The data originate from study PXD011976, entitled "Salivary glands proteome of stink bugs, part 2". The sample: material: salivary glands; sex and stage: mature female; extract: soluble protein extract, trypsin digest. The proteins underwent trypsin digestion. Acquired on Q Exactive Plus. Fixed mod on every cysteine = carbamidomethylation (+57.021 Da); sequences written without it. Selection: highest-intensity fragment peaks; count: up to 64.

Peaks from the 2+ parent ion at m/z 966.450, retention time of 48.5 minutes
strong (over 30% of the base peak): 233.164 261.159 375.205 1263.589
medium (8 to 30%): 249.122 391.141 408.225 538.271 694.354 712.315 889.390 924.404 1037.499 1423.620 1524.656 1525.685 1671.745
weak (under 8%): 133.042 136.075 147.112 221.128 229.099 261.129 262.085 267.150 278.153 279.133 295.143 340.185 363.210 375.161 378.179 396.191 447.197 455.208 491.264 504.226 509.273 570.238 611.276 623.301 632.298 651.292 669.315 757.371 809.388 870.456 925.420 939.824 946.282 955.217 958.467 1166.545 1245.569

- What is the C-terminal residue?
  Lysine [K].

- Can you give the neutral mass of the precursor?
  Neutral mass = 2 × (m/z − 1.00728) = 1930.885 Da.

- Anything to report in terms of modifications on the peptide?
  Modifications to report: none.

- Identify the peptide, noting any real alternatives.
  IFFTCPELDDGVYPMK
How sure: high

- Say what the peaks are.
  147.112 y1 | 278.153 y2 | 375.205 y3 | 538.271 y4 | 694.354 y6 | 809.388 y7 | 924.404 y8 | 1037.499 y9 | 1166.545 y10 | 1263.589 y11 | 632.298 y11(2+) | 1423.620 y12 | 712.315 y12(2+) | 1524.656 y13 | 1671.745 y14 | 261.159 b2 | 408.225 b3 | 509.273 b4 | 669.315 b5 | 261.129 y2-NH3 | 1245.569 y11-H2O | 623.301 y11-H2O(2+) | 491.264 b4-H2O | 651.292 b5-H2O | 233.164 a2 | 221.128 int. FT-CO | 229.099 int. PM | 249.122 int. FT | 262.085 int. TC | 267.150 int. FF-CO | 295.143 int. FF | 340.185 int. PEL | 378.179 int. FFT-H2O | 396.191 int. FFT | 570.238 int. PELDD | 133.042 C(cam) immonium | 136.075 Y immonium

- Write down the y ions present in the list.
  y1, y2, y3, y4, y6, y7, y8, y9, y10, y11, y12, y13 and y14.